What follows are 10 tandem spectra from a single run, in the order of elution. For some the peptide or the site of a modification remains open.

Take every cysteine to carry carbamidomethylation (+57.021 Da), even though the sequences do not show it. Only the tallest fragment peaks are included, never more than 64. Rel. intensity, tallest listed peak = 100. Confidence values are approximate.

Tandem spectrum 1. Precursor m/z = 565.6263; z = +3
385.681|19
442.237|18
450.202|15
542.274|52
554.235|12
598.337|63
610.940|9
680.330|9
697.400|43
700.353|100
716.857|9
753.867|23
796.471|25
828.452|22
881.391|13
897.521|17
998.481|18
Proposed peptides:
- YKDM[+15.9949]PFTVVGVHSAK [high]
Formula: C77H119N19O22S
Ion assignments: 442.237 y_4; 450.202 b_7++; 554.235 b_4; 598.337 y_6; 697.400 y_7; 796.471 y_8; 881.391 b_7-H2O; 897.521 y_9; 998.481 b_8

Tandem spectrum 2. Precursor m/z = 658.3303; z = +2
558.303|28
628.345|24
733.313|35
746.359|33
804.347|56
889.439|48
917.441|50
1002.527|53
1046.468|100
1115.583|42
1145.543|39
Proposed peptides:
- AVVELANEEDAR [high]
Formula: C54H90N16O22
Ion assignments: 733.313 y_6; 804.347 y_7; 917.441 y_8; 1046.468 y_9; 1145.543 y_10

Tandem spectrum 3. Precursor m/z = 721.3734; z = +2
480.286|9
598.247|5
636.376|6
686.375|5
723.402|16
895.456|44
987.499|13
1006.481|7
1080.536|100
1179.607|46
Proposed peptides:
- VYVGQGDSGVAYVK [high]
Formula: C65H100N16O21
Ion assignments: 480.286 y_4; 636.376 y_6; 723.402 y_7; 895.456 y_9; 1006.481 y_10-NH3; 1080.536 y_11; 1179.607 y_12

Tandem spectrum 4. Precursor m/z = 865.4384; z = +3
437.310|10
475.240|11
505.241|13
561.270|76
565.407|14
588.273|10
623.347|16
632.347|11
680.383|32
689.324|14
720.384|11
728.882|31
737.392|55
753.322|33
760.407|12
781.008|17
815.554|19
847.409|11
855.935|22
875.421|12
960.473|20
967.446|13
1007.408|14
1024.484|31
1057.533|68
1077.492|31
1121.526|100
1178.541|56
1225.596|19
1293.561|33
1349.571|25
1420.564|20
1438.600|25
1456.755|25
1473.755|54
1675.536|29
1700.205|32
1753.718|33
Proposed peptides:
- KPILLIHGEEDNNPGTLTM[+15.9949]QSDR [high]
Formula: C109H180N32O39S
Ion assignments: 505.241 y_4; 561.270 y_10++; 565.407 b_5; 588.273 y_5-CH4SO; 623.347 b_11++; 689.324 y_6-CH4SO; 728.882 b_13-NH3++; 737.392 b_13++; 753.322 y_6; 815.554 b_7; 855.935 b_16-H2O++; 960.473 y_9-CH4SO; 967.446 y_8; 1024.484 y_9; 1057.533 y_10-CH4SO; 1121.526 y_10; 1456.755 b_13-NH3; 1473.755 b_13

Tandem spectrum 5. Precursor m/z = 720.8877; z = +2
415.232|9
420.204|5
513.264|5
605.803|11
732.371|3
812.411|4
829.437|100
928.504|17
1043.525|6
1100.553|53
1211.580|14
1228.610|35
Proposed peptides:
- IVQGDVPQALMNR [very high]
Formula: C61H105N19O19S
Ion assignments: 420.204 y_3; 513.264 b_5; 605.803 y_11-H2O++; 732.371 y_6; 812.411 y_7-NH3; 829.437 y_7; 928.504 y_8; 1043.525 y_9; 1100.553 y_10; 1211.580 y_11-NH3; 1228.610 y_11

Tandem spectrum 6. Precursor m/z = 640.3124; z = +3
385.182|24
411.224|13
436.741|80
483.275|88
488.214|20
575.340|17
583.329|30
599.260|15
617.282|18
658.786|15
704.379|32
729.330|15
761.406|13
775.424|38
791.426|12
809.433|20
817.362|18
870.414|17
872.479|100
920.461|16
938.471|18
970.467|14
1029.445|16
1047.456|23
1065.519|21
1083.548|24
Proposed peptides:
- DSDIKEETEPAELLDSK [high]
Formula: C80H131N19O35
Ion assignments: 411.224 PAEL internal; 436.741 y_8++; 575.340 y_5; 599.260 b_11-H2O++; 704.379 y_6; 729.330 b_13++; 775.424 y_7; 817.362 b_7; 872.479 y_8; 1029.445 b_9-H2O; 1047.456 b_9

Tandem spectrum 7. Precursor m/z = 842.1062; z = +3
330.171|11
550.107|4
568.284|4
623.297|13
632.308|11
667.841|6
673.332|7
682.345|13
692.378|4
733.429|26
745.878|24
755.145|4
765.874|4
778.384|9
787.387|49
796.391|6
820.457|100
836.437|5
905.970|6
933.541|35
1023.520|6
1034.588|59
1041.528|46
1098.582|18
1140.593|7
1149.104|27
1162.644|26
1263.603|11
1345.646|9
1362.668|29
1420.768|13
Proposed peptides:
- DITLSSVHHDGTVQTISGSSTILR [high]
Formula: C106H178N32O39
Ion assignments: 330.171 b_3; 623.297 b_12-H2O++; 632.308 b_12++; 733.429 y_7; 745.878 b_14++; 787.387 b_15-H2O++; 796.391 b_15++; 820.457 y_8; 836.437 y_16++; 933.541 y_9; 1034.588 y_10; 1041.528 y_20++; 1162.644 y_11; 1263.603 b_12; 1362.668 b_13

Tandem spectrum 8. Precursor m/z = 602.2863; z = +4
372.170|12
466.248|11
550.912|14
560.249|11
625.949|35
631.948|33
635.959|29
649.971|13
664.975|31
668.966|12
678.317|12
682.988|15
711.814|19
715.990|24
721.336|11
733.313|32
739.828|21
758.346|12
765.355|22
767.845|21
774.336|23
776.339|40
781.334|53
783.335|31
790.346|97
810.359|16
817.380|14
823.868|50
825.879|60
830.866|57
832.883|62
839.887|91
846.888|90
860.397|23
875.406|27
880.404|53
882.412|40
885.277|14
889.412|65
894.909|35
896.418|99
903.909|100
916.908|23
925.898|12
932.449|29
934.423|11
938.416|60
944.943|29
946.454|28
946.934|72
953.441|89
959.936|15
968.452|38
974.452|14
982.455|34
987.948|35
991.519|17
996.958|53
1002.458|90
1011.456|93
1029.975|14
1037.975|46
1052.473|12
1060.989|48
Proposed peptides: unidentified

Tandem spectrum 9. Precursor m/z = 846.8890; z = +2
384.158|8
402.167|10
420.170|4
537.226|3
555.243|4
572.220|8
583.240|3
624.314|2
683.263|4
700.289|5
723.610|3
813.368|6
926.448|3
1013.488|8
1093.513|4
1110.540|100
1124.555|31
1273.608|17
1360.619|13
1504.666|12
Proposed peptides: no confident match

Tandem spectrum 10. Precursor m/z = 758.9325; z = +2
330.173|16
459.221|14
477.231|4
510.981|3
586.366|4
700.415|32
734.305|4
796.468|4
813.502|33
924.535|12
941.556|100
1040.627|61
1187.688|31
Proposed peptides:
- DLTFVQLNQLIGR [very high]
Formula: C68H113N19O20
Ion assignments: 459.221 b_4-H2O; 477.231 b_4; 586.366 y_5; 700.415 y_6; 796.468 y_7-NH3; 813.502 y_7; 924.535 y_8-NH3; 941.556 y_8; 1040.627 y_9; 1187.688 y_10

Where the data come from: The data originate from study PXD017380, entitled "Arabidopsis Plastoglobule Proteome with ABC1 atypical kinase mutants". The sample analysed here came from Arabidopsis thaliana. Recorded for this sample: strain: Col-0; time: 2.5 weeks growth; medium: soil, 16 hour photoperiod. The peptides result from digestion with trypsin. MS/MS acquired on Q Exactive.